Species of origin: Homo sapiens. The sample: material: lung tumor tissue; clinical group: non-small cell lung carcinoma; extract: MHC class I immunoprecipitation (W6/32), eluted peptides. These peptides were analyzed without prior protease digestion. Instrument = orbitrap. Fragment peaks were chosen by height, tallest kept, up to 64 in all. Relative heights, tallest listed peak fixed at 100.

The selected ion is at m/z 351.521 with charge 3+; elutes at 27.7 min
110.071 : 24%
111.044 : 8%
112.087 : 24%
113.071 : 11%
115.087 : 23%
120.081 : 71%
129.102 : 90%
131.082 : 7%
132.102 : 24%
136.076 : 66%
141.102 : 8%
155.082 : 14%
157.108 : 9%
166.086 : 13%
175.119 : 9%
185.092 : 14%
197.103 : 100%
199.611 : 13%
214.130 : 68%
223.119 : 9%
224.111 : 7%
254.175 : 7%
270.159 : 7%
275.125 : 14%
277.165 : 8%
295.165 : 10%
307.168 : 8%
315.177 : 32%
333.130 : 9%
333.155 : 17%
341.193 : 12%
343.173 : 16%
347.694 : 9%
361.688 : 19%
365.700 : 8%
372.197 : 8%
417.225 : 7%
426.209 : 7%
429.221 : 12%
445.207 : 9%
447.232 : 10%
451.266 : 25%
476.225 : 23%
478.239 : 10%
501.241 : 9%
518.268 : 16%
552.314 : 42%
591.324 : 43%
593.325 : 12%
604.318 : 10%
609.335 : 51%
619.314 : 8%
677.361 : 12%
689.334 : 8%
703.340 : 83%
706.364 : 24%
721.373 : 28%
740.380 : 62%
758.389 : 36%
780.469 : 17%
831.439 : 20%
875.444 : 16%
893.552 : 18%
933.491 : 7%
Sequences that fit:
- GRETGTRYL, 99%
Chemical formula: C44H73N15O15
Theoretical neutral mass: 1051.5411 Da
Explained intensity: 44%
Cleavages seen: 7 of 8
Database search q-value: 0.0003
Protein: Chromosome transmission fidelity protein 8 homolog (CHTF8, P0CG13)
Order not fixed by the main ion series: G1-R2
Peak identities:
197.103	b2-17
214.130	b2
136.076	Imm-Y
740.380	b7-18
609.335	y5
591.324	y5-18
552.314	y4
758.389	b7
315.177	a3
451.266	y3
132.102	y1
112.087	Imm-R-17
343.173	b3
295.165	y2
478.239	int GTRY
501.241	b5
426.209	b4-18